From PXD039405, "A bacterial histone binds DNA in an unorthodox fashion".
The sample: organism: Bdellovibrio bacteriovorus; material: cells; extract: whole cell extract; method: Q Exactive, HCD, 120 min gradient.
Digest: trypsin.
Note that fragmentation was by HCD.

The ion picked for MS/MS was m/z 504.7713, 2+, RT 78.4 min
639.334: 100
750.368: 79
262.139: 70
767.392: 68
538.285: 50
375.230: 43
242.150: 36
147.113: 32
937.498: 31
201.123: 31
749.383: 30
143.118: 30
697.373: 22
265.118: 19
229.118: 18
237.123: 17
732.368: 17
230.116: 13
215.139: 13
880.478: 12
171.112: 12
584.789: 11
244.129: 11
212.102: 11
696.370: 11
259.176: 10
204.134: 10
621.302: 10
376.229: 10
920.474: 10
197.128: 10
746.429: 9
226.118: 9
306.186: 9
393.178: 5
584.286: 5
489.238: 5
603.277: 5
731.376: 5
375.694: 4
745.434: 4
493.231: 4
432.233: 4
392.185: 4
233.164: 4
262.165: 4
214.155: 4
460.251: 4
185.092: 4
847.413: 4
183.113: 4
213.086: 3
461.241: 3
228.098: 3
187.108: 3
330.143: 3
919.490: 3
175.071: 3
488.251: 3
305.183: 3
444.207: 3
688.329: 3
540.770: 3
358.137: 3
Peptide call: AGLQTYLDK
Match confidence: 0.99
Other candidates: -
PTMs: none
Formula: C45H73N11O15
Theoretical neutral mass: 1007.5288 Da
Precursor mass error: -0.7 ppm
Backbone bonds with an ion: 7 of 8
From protein: Aconitate hydratase (B9G79_03475, A0A1Z3N5E4)
Position in protein: 486-494
Assigned peaks:
639.334: 100 = y5
750.368: 79 = y6-NH3
262.139: 70 = y2
767.392: 68 = y6
538.285: 50 = y4
375.230: 43 = unknown
242.150: 36 = b3
147.113: 32 = y1
937.498: 31 = y8
201.123: 31 = int(LD-CO)
749.383: 30 = y6-H2O
143.118: 30 = int(GL-CO)
697.373: 22 = unknown
265.118: 19 = int(TY)
229.118: 18 = int(LD)
237.123: 17 = int(TY-CO)
732.368: 17 = unknown
230.116: 13 = unknown
215.139: 13 = unknown
880.478: 12 = y7
171.112: 12 = int(GL)
584.789: 11 = unknown
244.129: 11 = y2-H2O
212.102: 11 = unknown
696.370: 11 = unknown
259.176: 10 = unknown
204.134: 10 = unknown
621.302: 10 = unknown
376.229: 10 = unknown
920.474: 10 = y8-NH3
197.128: 10 = unknown
746.429: 9 = unknown
226.118: 9 = unknown
306.186: 9 = unknown
393.178: 5 = int(QTY)
584.286: 5 = unknown
489.238: 5 = unknown
603.277: 5 = unknown
731.376: 5 = unknown
375.694: 4 = unknown
745.434: 4 = unknown
493.231: 4 = int(TYLD)
432.233: 4 = y7-NH3²⁺
392.185: 4 = unknown
233.164: 4 = unknown
262.165: 4 = unknown
214.155: 4 = a3
460.251: 4 = y8-H2O²⁺
185.092: 4 = unknown
847.413: 4 = unknown
183.113: 4 = unknown
213.086: 3 = unknown
461.241: 3 = unknown
228.098: 3 = unknown
187.108: 3 = unknown
330.143: 3 = unknown
919.490: 3 = y8-H2O
175.071: 3 = unknown
488.251: 3 = unknown
305.183: 3 = unknown
444.207: 3 = unknown
688.329: 3 = unknown
540.770: 3 = unknown
358.137: 3 = unknown